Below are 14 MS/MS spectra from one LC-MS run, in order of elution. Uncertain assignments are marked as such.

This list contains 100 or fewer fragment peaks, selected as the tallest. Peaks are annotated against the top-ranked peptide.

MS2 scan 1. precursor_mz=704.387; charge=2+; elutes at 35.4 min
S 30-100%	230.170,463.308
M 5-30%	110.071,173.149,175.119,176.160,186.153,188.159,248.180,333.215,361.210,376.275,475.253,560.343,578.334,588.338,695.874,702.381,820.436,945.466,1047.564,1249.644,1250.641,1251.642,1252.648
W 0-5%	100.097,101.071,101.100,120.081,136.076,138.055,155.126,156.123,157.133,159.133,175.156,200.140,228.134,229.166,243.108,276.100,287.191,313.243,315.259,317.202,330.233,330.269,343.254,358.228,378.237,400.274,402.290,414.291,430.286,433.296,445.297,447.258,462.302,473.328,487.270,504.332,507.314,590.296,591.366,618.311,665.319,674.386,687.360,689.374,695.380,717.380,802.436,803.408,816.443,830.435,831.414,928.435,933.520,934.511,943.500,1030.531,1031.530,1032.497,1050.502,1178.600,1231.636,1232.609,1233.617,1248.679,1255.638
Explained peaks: 376.275 is y1 +K(tmt), 463.308 is y2 +S, 578.334 is y3 +D, 820.436 is y5 +NQ, 933.520 is y6 +I, 1047.564 is y7 +N, 361.210 is b1 +(tmt)-M, 475.253 is b2 +N, 588.338 is b3 +I, 702.381 is b4 +N, 830.435 is b5 +Q, 945.466 is b6 +D, 1032.497 is b7 +S, 445.297 is y2-H2O, 803.408 is y5-NH3, 1030.531 is y7-NH3, 928.435 is b6-NH3, 333.215 is a1, 447.258 is a2, 560.343 is a3, 674.386 is a4, 695.380 is prec-H2O++, 695.874 is prec-NH3++, 101.071 is Imm-Q, 230.170 is tag ion, 1031.530 is y7-NH3 iso1
Assignment: (tmt)-MNINQDSK(tmt)
Posterior probability: 0.99
Theoretical neutral mass: 1406.7593 Da | Intensity explained: 58% | Bond coverage: 7 of 7

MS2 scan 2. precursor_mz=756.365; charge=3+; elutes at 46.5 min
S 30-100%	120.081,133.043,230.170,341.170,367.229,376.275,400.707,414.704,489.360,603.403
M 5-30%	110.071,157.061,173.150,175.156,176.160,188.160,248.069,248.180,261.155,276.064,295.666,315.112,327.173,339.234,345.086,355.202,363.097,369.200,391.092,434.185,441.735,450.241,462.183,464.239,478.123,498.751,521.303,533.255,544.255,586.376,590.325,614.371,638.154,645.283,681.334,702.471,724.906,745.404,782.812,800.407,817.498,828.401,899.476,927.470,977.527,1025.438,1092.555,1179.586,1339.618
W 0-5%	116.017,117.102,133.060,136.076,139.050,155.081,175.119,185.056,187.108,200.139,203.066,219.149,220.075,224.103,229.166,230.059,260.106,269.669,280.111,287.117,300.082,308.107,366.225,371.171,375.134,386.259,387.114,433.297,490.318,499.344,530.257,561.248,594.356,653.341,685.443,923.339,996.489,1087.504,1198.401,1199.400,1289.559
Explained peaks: 376.275 is y1 +K(tmt), 489.360 is y2 +L, 603.403 is y3 +N, 702.471 is y4 +V, 817.498 is y5 +D, 977.527 is y6 +C(cam), 1092.555 is y7 +D, 1179.586 is y8 +S, 1339.618 is y9 +C(cam), 367.229 is b1 +(tmt)-H, 521.303 is b3 +PG, 261.155 is b3++, 681.334 is b4 +C(cam), 341.170 is b4++, 828.401 is b5 +F, 414.704 is b5++, 927.470 is b6 +V, 464.239 is b6++, 1087.504 is b7 +C(cam), 544.255 is b7++, 1289.559 is b9 +SD, 645.283 is b9++, 782.812 is b11++ +C(cam)D, 586.376 is y3-NH3, 685.443 is y4-NH3, 339.234 is a1, 653.341 is a4, 800.407 is a5, 899.476 is a6, 155.081 is internal PG, 185.056 is internal SD-H2O, 203.066 is internal SD, 220.075 is internal C(cam)S-CO, 230.059 is internal C(cam)S-H2O, 248.069 is internal C(cam)S, 260.106 is internal VC(cam), 276.064 is internal DC(cam), 280.111 is internal C(cam)F-CO, 308.107 is internal C(cam)F, 315.112 is internal PGC(cam), 345.086 is internal C(cam)SD-H2O, 363.097 is internal C(cam)SD, 375.134 is internal C(cam)DV, 391.092 is internal DC(cam)D, 462.183 is internal PGC(cam)F, 478.123 is internal SDC(cam)D, 561.248 is internal PGC(cam)FV, 110.071 is Imm-H, 120.081 is Imm-F, 133.043 is Imm-C(cam), 230.170 is tag ion
Assignment: (tmt)-HPGC(cam)FVC(cam)SDC(cam)DVNLK(tmt) with an M+1 precursor
Posterior probability: 0.99
Theoretical neutral mass: 2265.0746 Da | Intensity explained: 73% | Bond coverage: 13 of 14

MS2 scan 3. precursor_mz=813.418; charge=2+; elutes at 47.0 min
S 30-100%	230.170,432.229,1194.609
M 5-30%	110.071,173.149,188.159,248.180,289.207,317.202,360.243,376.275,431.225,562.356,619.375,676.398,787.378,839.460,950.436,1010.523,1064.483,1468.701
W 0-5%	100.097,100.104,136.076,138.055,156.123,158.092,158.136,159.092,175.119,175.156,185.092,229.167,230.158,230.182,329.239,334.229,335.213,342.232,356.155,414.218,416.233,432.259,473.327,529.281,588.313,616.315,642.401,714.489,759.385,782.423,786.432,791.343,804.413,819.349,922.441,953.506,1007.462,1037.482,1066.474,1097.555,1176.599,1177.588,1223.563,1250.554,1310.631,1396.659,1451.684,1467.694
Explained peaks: 376.275 is y1 +K(tmt), 562.356 is y2 +W, 619.375 is y3 +G, 676.398 is y4 +G, 839.460 is y5 +Y, 953.506 is y6 +N, 1010.523 is y7 +G, 1097.555 is y8 +S, 1194.609 is y9 +P, 317.202 is b1 +(tmt)-S, 432.229 is b2 +D, 529.281 is b3 +P, 616.315 is b4 +S, 787.378 is b6 +GN, 950.436 is b7 +Y, 1007.462 is b8 +G, 1064.483 is b9 +G, 1250.554 is b10 +W, 1176.599 is y9-H2O, 1177.588 is y9-NH3, 414.218 is b2-H2O, 289.207 is a1, 759.385 is a6, 922.441 is a7, 804.413 is prec-H2O++, 185.092 is internal PS, 356.155 is internal PSGN, 136.076 is Imm-Y, 159.092 is Imm-W, 230.170 is tag ion
Assignment: (tmt)-SDPSGNYGGWK(tmt)
Posterior probability: 0.99
Theoretical neutral mass: 1624.8251 Da | Intensity explained: 71% | Bond coverage: 10 of 10

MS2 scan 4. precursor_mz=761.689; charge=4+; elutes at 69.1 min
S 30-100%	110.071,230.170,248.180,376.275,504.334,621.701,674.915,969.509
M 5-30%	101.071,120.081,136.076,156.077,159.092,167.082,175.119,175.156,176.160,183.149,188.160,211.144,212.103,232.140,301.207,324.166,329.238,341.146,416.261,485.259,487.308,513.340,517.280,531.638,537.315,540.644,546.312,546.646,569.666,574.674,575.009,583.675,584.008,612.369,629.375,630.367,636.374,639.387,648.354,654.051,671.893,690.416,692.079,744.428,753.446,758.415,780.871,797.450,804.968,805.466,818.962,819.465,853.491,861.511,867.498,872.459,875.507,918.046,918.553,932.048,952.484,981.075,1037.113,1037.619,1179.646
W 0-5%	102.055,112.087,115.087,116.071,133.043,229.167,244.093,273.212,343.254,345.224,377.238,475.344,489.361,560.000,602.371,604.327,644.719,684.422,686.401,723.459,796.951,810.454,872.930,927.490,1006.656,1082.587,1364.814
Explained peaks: 175.119 is y1 +R, 232.140 is y2 +G, 345.224 is y3 +I, 416.261 is y4 +A, 629.375 is y6 +NV, 758.415 is y7 +E, 872.459 is y8 +N, 969.509 is y9 +P, 485.259 is y9++, 1082.587 is y10 +I, 1179.646 is y11 +P, 377.238 is b1 +(tmt)-F, 818.962 is b10++, 546.312 is b10+++, 875.507 is b11++ +I, 584.008 is b11+++, 932.048 is b12++ +I, 621.701 is b12+++, 654.051 is b13+++ +P, 1037.113 is b14++ +I, 952.484 is y9-NH3, 810.454 is b10-NH3++, 341.146 is internal PNE, 102.055 is Imm-E, 112.087 is Imm-R-NH3, 120.081 is Imm-F, 230.170 is tag ion, 546.646 is b10+++ iso1, 819.465 is b10++ iso1, 1037.619 is b14++ iso1
Assignment: (tmt)-FAFSK(tmt)NREPTIIPIPNENVAIGR with an M+2 precursor
Posterior probability: 0.99
Theoretical neutral mass: 3040.7228 Da | Intensity explained: 43% | Bond coverage: 13 of 22

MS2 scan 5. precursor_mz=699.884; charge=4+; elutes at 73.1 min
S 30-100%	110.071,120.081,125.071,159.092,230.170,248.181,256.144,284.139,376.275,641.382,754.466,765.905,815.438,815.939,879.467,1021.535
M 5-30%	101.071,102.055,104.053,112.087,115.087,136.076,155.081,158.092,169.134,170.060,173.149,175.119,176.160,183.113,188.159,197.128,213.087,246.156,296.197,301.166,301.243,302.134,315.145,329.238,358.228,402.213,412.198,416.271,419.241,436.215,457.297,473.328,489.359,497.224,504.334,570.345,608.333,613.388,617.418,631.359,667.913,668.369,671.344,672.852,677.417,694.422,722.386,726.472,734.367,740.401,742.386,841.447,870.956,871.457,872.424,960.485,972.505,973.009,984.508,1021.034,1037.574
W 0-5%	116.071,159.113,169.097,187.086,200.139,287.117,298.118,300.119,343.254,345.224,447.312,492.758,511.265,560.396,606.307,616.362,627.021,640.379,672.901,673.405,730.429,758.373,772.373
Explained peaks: 175.119 is y1 +R, 419.241 is y3 +PF, 960.485 is y9, 608.333 is y11++ +VR, 672.852 is y12++ +E, 722.386 is y13++ +V, 765.905 is y14++ +S, 815.438 is y15++ +V, 879.467 is y16++ +Q, 972.505 is y17++ +W, 1021.034 is y18++ +P, 329.238 is b1 +(tmt)-V, 416.271 is b2 +S, 570.345 is b4 +PG, 641.382 is b5 +A, 754.466 is b6 +I, 158.092 is y1-NH3, 402.213 is y3-NH3, 870.956 is y16-NH3++, 301.243 is a1, 613.388 is a5, 726.472 is a6, 412.198 is internal PWQ, 511.265 is internal PWQV, 101.071 is Imm-Q, 102.055 is Imm-E, 112.087 is Imm-R-NH3, 120.081 is Imm-F, 159.092 is Imm-W, 230.170 is tag ion, 815.939 is y15++ iso1, 871.457 is y16-NH3++ iso1, 973.009 is y17++ iso1, 1021.535 is y18++ iso1
Assignment: (tmt)-VSPGAIPWQVSVEVRPTGSAQPFR with an M+2 precursor
Posterior probability: 0.99
Theoretical neutral mass: 2793.5129 Da | Intensity explained: 54% | Bond coverage: 15 of 23

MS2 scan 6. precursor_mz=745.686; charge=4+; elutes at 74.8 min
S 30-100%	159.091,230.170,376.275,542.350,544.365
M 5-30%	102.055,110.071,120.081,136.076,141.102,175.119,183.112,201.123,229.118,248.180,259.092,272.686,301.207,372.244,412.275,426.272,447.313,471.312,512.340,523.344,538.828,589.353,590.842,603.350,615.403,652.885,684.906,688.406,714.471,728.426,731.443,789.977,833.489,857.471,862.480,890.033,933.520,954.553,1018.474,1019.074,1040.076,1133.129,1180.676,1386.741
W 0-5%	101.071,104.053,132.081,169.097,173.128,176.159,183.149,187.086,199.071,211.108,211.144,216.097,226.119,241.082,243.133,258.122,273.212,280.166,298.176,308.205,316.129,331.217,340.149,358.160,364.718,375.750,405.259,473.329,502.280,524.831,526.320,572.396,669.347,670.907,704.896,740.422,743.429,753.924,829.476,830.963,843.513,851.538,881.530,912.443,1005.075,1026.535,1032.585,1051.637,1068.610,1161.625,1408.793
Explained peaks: 376.275 is y1 +K(tmt), 447.313 is y2 +A, 544.365 is y3 +P, 272.686 is y3++, 615.403 is y4 +A, 308.205 is y4++, 714.471 is y5 +V, 843.513 is y6 +E, 301.207 is b1 +(tmt)-A, 372.244 is b2 +A, 471.312 is b3 +V, 542.350 is b4 +A, 728.426 is b5 +W, 857.471 is b6 +E, 684.906 is b9++ +PGK(tmt), 789.977 is b11++ +PL, 833.489 is b12++ +S, 890.033 is b13++ +I, 954.553 is b14++ +E, 1019.074 is b15++ +E, 1068.610 is b16++ +V, 1133.129 is b17++ +E, 273.212 is a1, 829.476 is a6, 141.102 is internal AP-CO, 169.097 is internal AP, 173.128 is internal LS-CO, 183.112 is internal LS-H2O, 183.149 is internal PL-CO, 201.123 is internal LS, 211.108 is internal EV-H2O, 211.144 is internal PL, 229.118 is internal EV, 241.082 is internal EE-H2O, 243.133 is internal IE, 258.122 is internal AW, 259.092 is internal EE, 280.166 is internal PLS-H2O, 298.176 is internal PLS, 316.129 is internal WE, 340.149 is internal EEV-H2O, 358.160 is internal EEV, 512.340 is internal PGK(tmt), 669.347 is internal PLSIEE, 102.055 is Imm-E, 159.091 is Imm-W, 230.170 is tag ion
Assignment: (tmt)-AAVAWEPGK(tmt)PLSIEEVEVAPAK(tmt) with an M+1 precursor
Posterior probability: 0.99
Theoretical neutral mass: 2977.7097 Da | Intensity explained: 68% | Bond coverage: 18 of 21

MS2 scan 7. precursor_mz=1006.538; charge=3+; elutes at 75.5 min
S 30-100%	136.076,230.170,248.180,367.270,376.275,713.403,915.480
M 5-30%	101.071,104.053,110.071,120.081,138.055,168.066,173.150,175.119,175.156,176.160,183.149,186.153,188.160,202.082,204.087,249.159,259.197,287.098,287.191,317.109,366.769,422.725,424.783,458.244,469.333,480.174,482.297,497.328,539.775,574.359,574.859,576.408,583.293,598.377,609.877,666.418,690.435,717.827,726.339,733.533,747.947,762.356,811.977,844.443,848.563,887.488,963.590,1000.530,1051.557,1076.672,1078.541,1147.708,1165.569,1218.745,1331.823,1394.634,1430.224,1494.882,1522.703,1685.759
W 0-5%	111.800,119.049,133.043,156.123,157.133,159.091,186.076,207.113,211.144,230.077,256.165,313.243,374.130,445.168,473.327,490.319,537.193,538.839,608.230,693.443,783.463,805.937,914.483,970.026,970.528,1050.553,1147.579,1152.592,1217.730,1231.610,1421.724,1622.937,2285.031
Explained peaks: 376.275 is y1 +K(tmt), 733.533 is y2 +K(tmt), 367.270 is y2++, 848.563 is y3 +D, 424.783 is y3++, 963.590 is y4 +D, 482.297 is y4++, 1076.672 is y5 +I, 538.839 is y5++, 1147.708 is y6 +A, 574.359 is y6++, 1218.745 is y7 +A, 609.877 is y7++, 1331.823 is y8 +L, 666.418 is y8++, 1494.882 is y9 +Y, 747.947 is y9++, 783.463 is y10++ +A, 1622.937 is y11 +G, 811.977 is y11++, 970.026 is y14++ +SND, 1051.557 is y15++ +Y, 1152.592 is y17++ +MA, 287.191 is b1 +(tmt)-G, 497.328 is b3 +PI, 598.377 is b4 +T, 713.403 is b5 +D, 844.443 is b6 +M, 915.480 is b7 +A, 1078.541 is b8 +Y, 1165.569 is b9 +S, 1394.634 is b11 +ND, 1522.703 is b13 +GA, 1685.759 is b14 +Y, 259.197 is a1, 469.333 is a3, 887.488 is a7, 1050.553 is a8, 1000.530 is prec-NH3+++, 183.149 is internal PI-CO, 202.082 is internal SN, 211.144 is internal PI, 230.077 is internal ND, 256.165 is internal LAA, 287.098 is internal NDG, 317.109 is internal SND, 374.130 is internal SNDG, 480.174 is internal YSND, 104.053 is Imm-M, 136.076 is Imm-Y, 230.170 is tag ion, 574.859 is y6++ iso1, 970.528 is y14++ iso1
Assignment: (tmt)-GPITDMAYSNDGAYLAAIDDK(tmt)K(tmt) with an M+1 precursor
Posterior probability: 0.99
Theoretical neutral mass: 3015.5832 Da | Intensity explained: 73% | Bond coverage: 19 of 21

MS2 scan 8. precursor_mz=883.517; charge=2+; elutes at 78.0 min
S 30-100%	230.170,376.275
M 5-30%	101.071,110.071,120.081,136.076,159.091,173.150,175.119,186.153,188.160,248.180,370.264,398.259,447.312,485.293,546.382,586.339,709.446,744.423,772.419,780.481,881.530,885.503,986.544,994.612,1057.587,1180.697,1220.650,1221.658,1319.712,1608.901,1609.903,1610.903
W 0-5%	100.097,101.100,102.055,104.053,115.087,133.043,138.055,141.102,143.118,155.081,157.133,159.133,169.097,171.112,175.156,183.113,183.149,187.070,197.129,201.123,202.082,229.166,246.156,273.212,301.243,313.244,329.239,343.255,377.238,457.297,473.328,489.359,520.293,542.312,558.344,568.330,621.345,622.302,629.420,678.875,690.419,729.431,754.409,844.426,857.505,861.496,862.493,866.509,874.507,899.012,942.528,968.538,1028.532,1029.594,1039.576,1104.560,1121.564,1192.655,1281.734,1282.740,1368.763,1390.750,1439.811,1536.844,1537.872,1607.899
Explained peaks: 376.275 is y1 +K(tmt), 447.312 is y2 +A, 546.382 is y3 +V, 709.446 is y4 +Y, 780.481 is y5 +A, 881.530 is y6 +T, 994.612 is y7 +L, 1180.697 is y8 +W, 1281.734 is y9 +T, 1368.763 is y10 +S, 1439.811 is y11 +A, 398.259 is b2 +(tmt)-PA, 485.293 is b3 +S, 586.339 is b4 +T, 772.419 is b5 +W, 885.503 is b6 +L, 986.544 is b7 +T, 1057.587 is b8 +A, 1220.650 is b9 +Y, 1319.712 is b10 +V, 1390.750 is b11 +A, 568.330 is b4-H2O, 754.409 is b5-H2O, 968.538 is b7-H2O, 1039.576 is b8-H2O, 370.264 is a2, 457.297 is a3, 558.344 is a4, 744.423 is a5, 857.505 is a6, 1029.594 is a8, 1192.655 is a9, 874.507 is prec-H2O++, 143.118 is internal VA-CO, 171.112 is internal VA, 136.076 is Imm-Y, 159.091 is Imm-W, 230.170 is tag ion, 1221.658 is b9 iso1, 1282.740 is y9 iso1
Assignment: (tmt)-PASTWLTAYVAK(tmt)
Posterior probability: 0.99
Theoretical neutral mass: 1765.0180 Da | Intensity explained: 65% | Bond coverage: 11 of 11

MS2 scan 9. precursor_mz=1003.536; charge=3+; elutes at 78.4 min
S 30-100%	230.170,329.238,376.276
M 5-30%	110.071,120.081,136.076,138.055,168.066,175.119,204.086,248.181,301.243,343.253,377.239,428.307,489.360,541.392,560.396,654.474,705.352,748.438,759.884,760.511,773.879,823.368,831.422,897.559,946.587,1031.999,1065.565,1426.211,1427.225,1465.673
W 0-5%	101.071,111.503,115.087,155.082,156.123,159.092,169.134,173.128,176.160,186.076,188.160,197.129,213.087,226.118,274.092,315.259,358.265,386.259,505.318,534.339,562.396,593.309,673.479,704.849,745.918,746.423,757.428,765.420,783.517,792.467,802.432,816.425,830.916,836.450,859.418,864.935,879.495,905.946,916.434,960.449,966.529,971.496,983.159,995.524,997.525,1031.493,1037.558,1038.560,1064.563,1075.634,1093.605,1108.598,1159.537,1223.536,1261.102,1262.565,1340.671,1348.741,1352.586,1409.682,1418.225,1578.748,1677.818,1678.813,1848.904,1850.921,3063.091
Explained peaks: 376.276 is y1 +K(tmt), 489.360 is y2 +I, 560.396 is y3 +A, 673.479 is y4 +L, 760.511 is y5 +S, 946.587 is y6 +W, 1075.634 is y7 +E, 1348.741 is y9 +SW, 377.239 is b1 +(tmt)-F, 593.309 is b3 +TD, 823.368 is b5 +DD, 1409.682 is b8 +K(tmt)ND, 705.352 is b8++, 773.879 is b9++ +H, 1031.493 is b13++, 358.265 is y1-H2O, 864.935 is b11-H2O++, 1159.537 is b15-NH3++, 997.525 is prec-NH3+++, 110.071 is Imm-H, 120.081 is Imm-F, 159.092 is Imm-W, 230.170 is tag ion, 1031.999 is b13++ iso1
Assignment: (tmt)-FTDDDK(tmt)NDHLSWEWSLAIK(tmt) with an M+1 precursor
Posterior probability: 0.99
Theoretical neutral mass: 3006.5696 Da | Intensity explained: 43% | Bond coverage: 13 of 18

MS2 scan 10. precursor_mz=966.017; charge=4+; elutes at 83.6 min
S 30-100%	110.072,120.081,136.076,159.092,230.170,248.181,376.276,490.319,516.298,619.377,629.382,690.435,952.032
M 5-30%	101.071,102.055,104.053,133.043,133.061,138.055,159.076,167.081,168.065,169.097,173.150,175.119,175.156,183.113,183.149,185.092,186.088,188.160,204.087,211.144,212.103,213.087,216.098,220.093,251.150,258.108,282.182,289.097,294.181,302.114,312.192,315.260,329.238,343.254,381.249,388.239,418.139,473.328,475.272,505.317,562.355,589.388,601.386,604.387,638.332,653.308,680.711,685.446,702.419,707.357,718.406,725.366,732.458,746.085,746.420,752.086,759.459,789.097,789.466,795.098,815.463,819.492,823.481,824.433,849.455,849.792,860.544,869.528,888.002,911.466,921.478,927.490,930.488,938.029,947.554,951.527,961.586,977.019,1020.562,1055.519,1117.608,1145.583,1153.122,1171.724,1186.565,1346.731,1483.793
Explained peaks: 376.276 is y1 +K(tmt), 505.317 is y2 +E, 604.387 is y3 +V, 789.466 is y5 +GQ, 343.254 is b1 +(tmt)-I, 490.319 is b2 +F, 589.388 is b3 +V, 702.419 is b9++, 823.481 is b11++ +IE, 888.002 is b12++ +E, 952.032 is b13++ +Q, 1020.562 is b14++ +H, 680.711 is b14+++, 718.406 is b15+++ +L, 752.086 is b16+++ +T, 795.098 is b17+++ +E, 849.455 is b18+++ +Y, 927.490 is b20+++ +FS, 294.181 is y3-NH3++, 315.260 is a1, 101.071 is Imm-Q, 102.055 is Imm-E, 110.072 is Imm-H, 120.081 is Imm-F, 136.076 is Imm-Y, 230.170 is tag ion, 849.792 is b18+++ iso1
Assignment: (tmt)-IFVGGLK(tmt)DDIEEQHLTEYFSQYGQVEK(tmt) with an M+1 precursor
Posterior probability: 0.98
Theoretical neutral mass: 3859.0289 Da | Intensity explained: 44% | Bond coverage: 17 of 26

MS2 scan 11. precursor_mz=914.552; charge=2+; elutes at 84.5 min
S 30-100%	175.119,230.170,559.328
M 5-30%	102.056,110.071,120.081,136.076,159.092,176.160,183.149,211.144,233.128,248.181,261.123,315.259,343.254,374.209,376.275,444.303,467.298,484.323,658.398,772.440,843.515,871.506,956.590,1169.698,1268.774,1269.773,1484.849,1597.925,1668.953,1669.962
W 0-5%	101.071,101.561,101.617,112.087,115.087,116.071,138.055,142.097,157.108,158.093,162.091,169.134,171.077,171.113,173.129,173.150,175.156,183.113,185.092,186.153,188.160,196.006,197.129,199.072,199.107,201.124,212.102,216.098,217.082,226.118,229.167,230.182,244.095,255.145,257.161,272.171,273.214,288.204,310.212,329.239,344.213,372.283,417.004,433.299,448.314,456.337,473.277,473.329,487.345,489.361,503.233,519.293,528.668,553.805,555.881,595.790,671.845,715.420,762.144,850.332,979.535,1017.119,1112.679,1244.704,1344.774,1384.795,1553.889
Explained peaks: 175.119 is y1 +R, 484.323 is y4 +PLV, 956.590 is y8, 1112.679 is y10 +GV, 1169.698 is y11 +G, 1268.774 is y12 +V, 1484.849 is y14 +TD, 343.254 is b1 +(tmt)-I, 444.303 is b2 +T, 559.328 is b3 +D, 658.398 is b4 +V, 715.420 is b5 +G, 772.440 is b6 +G, 871.506 is b7 +V, 1244.704 is b10 +PYL, 157.108 is y1-H2O, 158.093 is y1-NH3, 257.161 is y2-NH3, 467.298 is y4-NH3, 315.259 is a1, 843.515 is a7, 169.134 is internal VP-CO, 183.149 is internal PL-CO, 197.129 is internal VP, 199.072 is internal TD-H2O, 211.144 is internal PL, 217.082 is internal TD, 233.128 is internal PY-CO, 261.123 is internal PY, 310.212 is internal LVP, 374.209 is internal PYL, 473.277 is internal VPYL, 112.087 is Imm-R-NH3, 136.076 is Imm-Y, 230.170 is tag ion, 1269.773 is y12 iso1
Assignment: (tmt)-ITDVGGVPYLVPLVR with an M+1 precursor
Posterior probability: 0.99
Theoretical neutral mass: 1826.0869 Da | Intensity explained: 69% | Bond coverage: 10 of 14

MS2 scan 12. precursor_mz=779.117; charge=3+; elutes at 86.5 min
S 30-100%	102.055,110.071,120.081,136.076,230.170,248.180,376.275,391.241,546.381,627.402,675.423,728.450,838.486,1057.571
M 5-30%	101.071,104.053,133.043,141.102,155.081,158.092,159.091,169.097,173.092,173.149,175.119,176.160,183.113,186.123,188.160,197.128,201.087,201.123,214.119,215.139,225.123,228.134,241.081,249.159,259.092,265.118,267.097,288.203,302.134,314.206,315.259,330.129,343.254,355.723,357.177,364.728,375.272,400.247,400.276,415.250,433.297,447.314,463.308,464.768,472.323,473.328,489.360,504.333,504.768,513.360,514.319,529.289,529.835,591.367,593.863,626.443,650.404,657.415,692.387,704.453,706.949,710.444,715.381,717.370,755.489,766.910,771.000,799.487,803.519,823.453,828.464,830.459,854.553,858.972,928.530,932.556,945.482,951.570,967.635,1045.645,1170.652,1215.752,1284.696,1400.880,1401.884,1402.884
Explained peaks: 376.275 is y1 +K(tmt), 489.360 is y2 +I, 546.381 is y3 +G, 675.423 is y4 +E, 838.486 is y5 +Y, 951.570 is y6 +L, 415.250 is b2 +(tmt)-GQ, 514.319 is b3 +V, 627.402 is b4 +L, 728.450 is b5 +T, 799.487 is b6 +A, 928.530 is b7 +E, 1057.571 is b8 +E, 1170.652 is b9 +L, 1284.696 is b10 +N, 657.415 is y4-H2O, 710.444 is b5-H2O, 302.134 is internal TAE, 314.206 is internal VLT, 330.129 is internal AEE, 357.177 is internal ELN, 101.071 is Imm-Q, 102.055 is Imm-E, 136.076 is Imm-Y, 230.170 is tag ion
Assignment: (tmt)-GQVLTAEELNVLYEGIK(tmt) with an M+1 precursor
Posterior probability: 0.99
Theoretical neutral mass: 2333.3248 Da | Intensity explained: 45% | Bond coverage: 15 of 16

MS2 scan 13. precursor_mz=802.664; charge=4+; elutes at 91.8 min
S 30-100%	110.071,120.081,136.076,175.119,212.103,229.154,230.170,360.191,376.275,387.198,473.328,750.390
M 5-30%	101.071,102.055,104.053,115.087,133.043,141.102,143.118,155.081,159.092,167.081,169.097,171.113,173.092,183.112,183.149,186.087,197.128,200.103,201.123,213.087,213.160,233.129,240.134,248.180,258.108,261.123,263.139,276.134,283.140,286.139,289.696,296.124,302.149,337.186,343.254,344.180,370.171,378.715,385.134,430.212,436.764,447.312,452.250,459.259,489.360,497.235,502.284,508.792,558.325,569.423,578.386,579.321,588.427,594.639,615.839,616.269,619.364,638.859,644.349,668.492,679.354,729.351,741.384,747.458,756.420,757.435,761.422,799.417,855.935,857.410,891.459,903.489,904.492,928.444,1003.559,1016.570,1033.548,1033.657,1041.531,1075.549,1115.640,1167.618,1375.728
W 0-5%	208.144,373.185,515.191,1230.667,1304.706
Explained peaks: 175.119 is y1 +R, 387.198 is y3 +PD, 616.269 is y5 +ND, 729.351 is y6 +L, 857.410 is y7 +Q, 928.444 is y8 +A, 1041.531 is y9 +L, 619.364 is b3 +(tmt)-FLE, 756.420 is b4 +H, 378.715 is b4++, 903.489 is b5 +F, 452.250 is b5++, 1016.570 is b6 +I, 508.792 is b6++, 1115.640 is b7 +V, 558.325 is b7++, 1230.667 is b8 +N(deam), 615.839 is b8++, 644.349 is b9++ +G, 750.390 is b11++ +PD, 855.935 is b13++ +PN, 891.459 is b14++ +A, 370.171 is y3-NH3, 741.384 is b11-H2O++, 283.140 is internal PNA, 286.139 is internal AVD, 385.134 is internal N(deam)GPD, 497.235 is internal PNAVD, 101.071 is Imm-Q, 102.055 is Imm-E, 110.071 is Imm-H, 120.081 is Imm-F, 230.170 is tag ion, 904.492 is b5 iso1
Assignment: (tmt)-FLEHFIVN(deam)GPDPNAVDAVLAQLNDPDR with an M+1 precursor
Posterior probability: 0.90
Theoretical neutral mass: 3205.6247 Da | Intensity explained: 43% | Bond coverage: 17 of 26

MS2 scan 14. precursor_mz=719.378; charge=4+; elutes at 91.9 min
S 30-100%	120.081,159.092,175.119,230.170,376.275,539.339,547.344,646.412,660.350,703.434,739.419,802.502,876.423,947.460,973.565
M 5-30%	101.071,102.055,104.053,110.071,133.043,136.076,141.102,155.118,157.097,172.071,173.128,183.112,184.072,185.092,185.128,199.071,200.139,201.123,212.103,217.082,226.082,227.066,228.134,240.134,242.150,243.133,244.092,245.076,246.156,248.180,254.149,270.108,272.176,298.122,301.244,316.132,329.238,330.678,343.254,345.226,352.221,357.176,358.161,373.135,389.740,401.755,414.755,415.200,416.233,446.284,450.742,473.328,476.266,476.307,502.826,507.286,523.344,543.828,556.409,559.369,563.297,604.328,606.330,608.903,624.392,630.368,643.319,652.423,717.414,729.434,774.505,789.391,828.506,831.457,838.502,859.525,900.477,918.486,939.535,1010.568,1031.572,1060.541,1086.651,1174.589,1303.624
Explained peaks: 175.119 is y1 +R, 246.156 is y2 +A, 345.226 is y3 +V, 476.266 is y4 +M, 563.297 is y5 +S, 660.350 is y6 +P, 330.678 is y6++, 789.391 is y7 +E, 876.423 is y8 +S, 947.460 is y9 +A, 1060.541 is y10 +L, 1174.589 is y11 +N, 1303.624 is y12 +E, 329.238 is b1 +(tmt)-V, 476.307 is b2 +F, 547.344 is b3 +A, 646.412 is b4 +V, 703.434 is b5 +G, 802.502 is b6 +V, 859.525 is b7 +G, 973.565 is b8 +N, 1086.651 is b9 +I, 643.319 is y6-NH3, 301.244 is a1, 774.505 is a6, 157.097 is internal VG, 172.071 is internal GN, 185.092 is internal PS, 185.128 is internal LA, 199.071 is internal SE-H2O, 200.139 is internal NI-CO, 217.082 is internal SE, 227.066 is internal N(deam)E-H2O, 228.134 is internal NI, 242.150 is internal IQ, 243.133 is internal EL, 244.092 is internal QN(deam), 245.076 is internal N(deam)E, 298.122 is internal PSM-H2O, 316.132 is internal PSM, 357.176 is internal IQN(deam), 358.161 is internal N(deam)EL, 373.135 is internal QN(deam)E, 415.200 is internal PSMV, 101.071 is Imm-Q, 102.055 is Imm-E, 104.053 is Imm-M, 120.081 is Imm-F, 230.170 is tag ion
Assignment: (tmt)-VFAVGVGNIQN(deam)ELENLASEPSMVAR
Posterior probability: 0.45
Also possible: (tmt)-VFAVGVGNIQNELENLASEPSMVAR with an M+1 precursor (prob. 0.30); (tmt)-VFAVGVGNIQ(deam)NELENLASEPSMVAR (prob. 0.10)
The 1 Da shift has two readings: isotope or deamidation.

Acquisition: The biological source of the sample is Oreochromis niloticus niloticus. Peptides were generated by digestion with trypsin. MS instrument: Q Exactive | fragmentation: HCD.